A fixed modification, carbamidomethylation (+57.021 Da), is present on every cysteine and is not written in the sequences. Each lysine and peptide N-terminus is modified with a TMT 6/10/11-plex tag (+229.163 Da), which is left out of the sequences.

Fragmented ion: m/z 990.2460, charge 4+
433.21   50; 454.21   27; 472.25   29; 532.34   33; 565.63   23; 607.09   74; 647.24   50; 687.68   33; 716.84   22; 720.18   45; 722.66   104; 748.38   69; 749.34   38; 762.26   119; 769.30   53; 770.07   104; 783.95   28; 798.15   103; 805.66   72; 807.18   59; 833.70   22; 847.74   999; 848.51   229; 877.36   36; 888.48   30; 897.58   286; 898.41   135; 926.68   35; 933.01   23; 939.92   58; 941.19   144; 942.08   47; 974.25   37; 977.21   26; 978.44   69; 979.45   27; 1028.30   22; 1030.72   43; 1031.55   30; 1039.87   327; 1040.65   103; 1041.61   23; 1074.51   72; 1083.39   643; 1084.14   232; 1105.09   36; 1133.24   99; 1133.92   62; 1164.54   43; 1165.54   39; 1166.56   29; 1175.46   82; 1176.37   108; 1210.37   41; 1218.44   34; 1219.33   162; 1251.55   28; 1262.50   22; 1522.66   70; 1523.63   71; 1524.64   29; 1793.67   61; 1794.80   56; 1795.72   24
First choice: EAKPGAAEPEVGVPSSLSPSSPSSSWTETDVEER (0.99)
Modifications: only the fixed ones | Molecular formula: C164[13C]8H271N41[15N]2O63 | Explained intensity: 61% | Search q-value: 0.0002 | Protein match: 2',5'-phosphodiesterase 12 (PDE12, Q6L8Q7) | Residues: 200-233 | Stretches of unproven order: E1-E8, P9-G12, P14-L17, P19-S20, P22-S24, E32-R34
Fragment annotation: 433.21 (y3), 532.34 (y4), 647.24 (y5), 748.38 (y6), 877.36 (y7), 978.44 (y8), 1164.54 (y9), 1251.55 (y10), 1522.66 (y13), 762.26 (y13++), 1793.67 (y16), 897.58 (y16++), 941.19 (y17++), 1133.24 (y21++), 607.09 (b8++), 798.15 (b12++), 847.74 (b13++), 1039.87 (b17++), 1083.39 (b18++), 1175.46 (b20++), 749.34 (y6 isotope), 979.45 (y8 isotope), 1165.54 (y9 isotope), 1523.63 (y13 isotope), 1794.80 (y16 isotope)

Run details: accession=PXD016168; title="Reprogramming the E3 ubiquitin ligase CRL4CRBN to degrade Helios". Source organism: Homo sapiens. Digestion enzyme: trypsin. Acquired on Orbitrap Fusion Lumos with CID. MS2 resolution: low (0.5 m/z tolerance).